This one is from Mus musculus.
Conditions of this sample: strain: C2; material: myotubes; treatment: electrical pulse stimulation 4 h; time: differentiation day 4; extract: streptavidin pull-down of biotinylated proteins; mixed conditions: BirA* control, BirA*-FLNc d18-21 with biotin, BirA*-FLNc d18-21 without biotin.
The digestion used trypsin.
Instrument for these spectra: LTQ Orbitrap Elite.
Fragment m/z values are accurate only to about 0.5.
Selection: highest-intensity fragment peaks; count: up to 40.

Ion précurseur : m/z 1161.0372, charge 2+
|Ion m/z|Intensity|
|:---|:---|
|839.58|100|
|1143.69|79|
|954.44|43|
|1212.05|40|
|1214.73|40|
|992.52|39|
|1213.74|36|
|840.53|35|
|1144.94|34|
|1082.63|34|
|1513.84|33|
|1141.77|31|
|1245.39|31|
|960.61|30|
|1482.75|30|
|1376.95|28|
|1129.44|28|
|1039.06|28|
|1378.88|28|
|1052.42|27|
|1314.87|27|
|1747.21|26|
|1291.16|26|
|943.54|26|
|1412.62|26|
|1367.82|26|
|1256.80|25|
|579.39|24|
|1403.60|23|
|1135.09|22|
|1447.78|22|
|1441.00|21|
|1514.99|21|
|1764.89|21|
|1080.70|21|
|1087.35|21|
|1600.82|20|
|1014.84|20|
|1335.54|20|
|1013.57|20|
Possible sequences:
* ILAQMTGTEYMQDPDEEALR[Label:13C(6)15N(4)] (probable)
Mods: a heavy SILAC label on R20 | Chemical formula: C91[13C]6H155N21[15N]4O36S2 | Calculated monoisotopic mass: 2320.0591 Da | Precursor mass error: +0.3 ppm | Bond coverage: 6 of 19 | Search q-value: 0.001 | From protein: LIM domain-binding protein 3 (Ldb3, Q9JKS4) | Taxon: Mus musculus | Observed mass: 2320.060 Da
Identified fragments:
- 839.58: y7
- 840.53: y7 M+1
- 954.44: y8
- 1039.06: y18-H2O²⁺
- 1080.70: a10
- 1082.63: y9
- 1213.74: y10
- 1367.82: b12
- 1376.95: y11
- 1482.75: b13
- 1764.89: y15